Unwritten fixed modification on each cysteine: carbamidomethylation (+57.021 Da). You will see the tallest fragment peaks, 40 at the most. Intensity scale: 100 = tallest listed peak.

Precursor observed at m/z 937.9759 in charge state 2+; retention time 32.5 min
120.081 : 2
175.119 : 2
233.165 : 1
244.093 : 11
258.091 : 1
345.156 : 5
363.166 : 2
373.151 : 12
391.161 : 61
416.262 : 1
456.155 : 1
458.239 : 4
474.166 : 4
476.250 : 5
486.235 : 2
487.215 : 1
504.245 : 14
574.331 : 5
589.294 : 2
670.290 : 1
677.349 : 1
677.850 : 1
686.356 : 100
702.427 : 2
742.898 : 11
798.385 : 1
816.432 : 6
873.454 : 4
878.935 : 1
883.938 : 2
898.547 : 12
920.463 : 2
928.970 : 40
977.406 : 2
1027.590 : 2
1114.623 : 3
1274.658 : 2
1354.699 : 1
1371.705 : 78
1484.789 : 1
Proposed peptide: ENFIPCSEPVKGTGALR - high, 99%
Modified residues: only the fixed ones; Formula: C81H131N23O26S; Theoretical neutral mass: 1873.9356 Da; Backbone bonds with an ion: 12 of 16; Measured neutral mass: 1873.937 Da; Order taken from the database: P9-V10, G12-T13, G14-L16
Labelled peaks:
120.081 : 2 immonium F
175.119 : 2 y1
233.165 : 1 ?
244.093 : 11 b2
258.091 : 1 int. PC
345.156 : 5 ?
363.166 : 2 a3
373.151 : 12 b3-H2O
391.161 : 61 b3
416.262 : 1 y4
456.155 : 1 ?
458.239 : 4 ?
474.166 : 4 int. PCSE
476.250 : 5 a4
486.235 : 2 b4-H2O
487.215 : 1 b4-NH3
504.245 : 14 b4
574.331 : 5 y6
589.294 : 2 ?
670.290 : 1 int. PCSEPV
677.349 : 1 y13-H2O++
677.850 : 1 y13-H2O++ iso1
686.356 : 100 y13++
702.427 : 2 y7
742.898 : 11 y14++
798.385 : 1 ?
816.432 : 6 y15++
873.454 : 4 y16++
878.935 : 1 ?
883.938 : 2 ?
898.547 : 12 y9
920.463 : 2 ?
928.970 : 40 parent-H2O++
977.406 : 2 b8
1027.590 : 2 y10
1114.623 : 3 y11
1274.658 : 2 y12
1354.699 : 1 ?
1371.705 : 78 y13
1484.789 : 1 y14

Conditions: Sample details: run type: standard. For these spectra the fragmentation method was HCD. Origin: chemical peptide synthesis.